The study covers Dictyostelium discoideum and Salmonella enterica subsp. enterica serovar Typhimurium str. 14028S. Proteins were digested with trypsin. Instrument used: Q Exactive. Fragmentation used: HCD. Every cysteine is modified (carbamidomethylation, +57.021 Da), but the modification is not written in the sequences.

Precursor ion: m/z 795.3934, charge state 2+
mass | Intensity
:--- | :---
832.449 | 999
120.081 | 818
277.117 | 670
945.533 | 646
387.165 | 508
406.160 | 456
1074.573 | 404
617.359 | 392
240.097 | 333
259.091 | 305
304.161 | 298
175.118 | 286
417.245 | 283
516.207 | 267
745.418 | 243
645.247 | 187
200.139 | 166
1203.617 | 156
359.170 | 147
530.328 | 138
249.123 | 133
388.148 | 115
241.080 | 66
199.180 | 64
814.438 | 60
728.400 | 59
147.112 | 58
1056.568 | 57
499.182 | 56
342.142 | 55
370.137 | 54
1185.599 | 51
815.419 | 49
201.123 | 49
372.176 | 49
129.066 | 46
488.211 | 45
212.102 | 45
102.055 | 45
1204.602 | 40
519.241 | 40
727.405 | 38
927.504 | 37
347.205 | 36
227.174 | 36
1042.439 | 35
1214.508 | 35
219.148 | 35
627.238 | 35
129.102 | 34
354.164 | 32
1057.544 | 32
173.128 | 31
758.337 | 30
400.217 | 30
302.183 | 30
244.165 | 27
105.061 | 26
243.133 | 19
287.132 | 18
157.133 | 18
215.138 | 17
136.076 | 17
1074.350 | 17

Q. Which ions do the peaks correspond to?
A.
175.118,y1 +R
304.161,y2 +E
417.245,y3 +I
530.328,y4 +L
617.359,y5 +S
745.418,y6 +Q
832.449,y7 +S
945.533,y8 +L
1074.573,y9 +E
1203.617,y10 +E
240.097,b2 +(-17.03)-QQ
387.165,b3 +F
516.207,b4 +E
645.247,b5 +E
758.337,b6 +L
287.132,y2-NH3
400.217,y3-NH3
727.405,y6-H2O
814.438,y7-H2O
815.419,y7-NH3
1056.568,y9-H2O
1057.544,y9-NH3
1185.599,y10-H2O
370.137,b3-NH3
499.182,b4-NH3
627.238,b5-H2O
1042.439,b9-H2O
212.102,a2
359.170,a3
488.211,a4
173.128,LS-CO internal
199.180,LI-CO internal
201.123,LS internal
215.138,EL-CO internal
227.174,LI internal
241.080,EE-H2O internal
243.133,EL internal
249.123,FE-CO internal
259.091,EE internal
277.117,FE internal
354.164,EEL-H2O internal
372.176,EEL internal
388.148,FEE-H2O internal
406.160,FEE internal
519.241,FEEL internal
102.055,immonium E
120.081,immonium F

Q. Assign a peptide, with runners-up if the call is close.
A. (-17.03)-QQFEELSQSLIER 0.99

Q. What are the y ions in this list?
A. y1, y2, y3, y4, y5, y6, y7, y8, y9 and y10.

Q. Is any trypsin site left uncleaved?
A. None present.

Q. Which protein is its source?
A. Luminal-binding protein 1 (bip1-1, Q556U6, Dictyostelium discoideum), residues 338 to 350.

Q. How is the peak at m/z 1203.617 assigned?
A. What appears at m/z 1203.617 is y10, namely the last 10 residues (EELSQSLIER), charge 1+.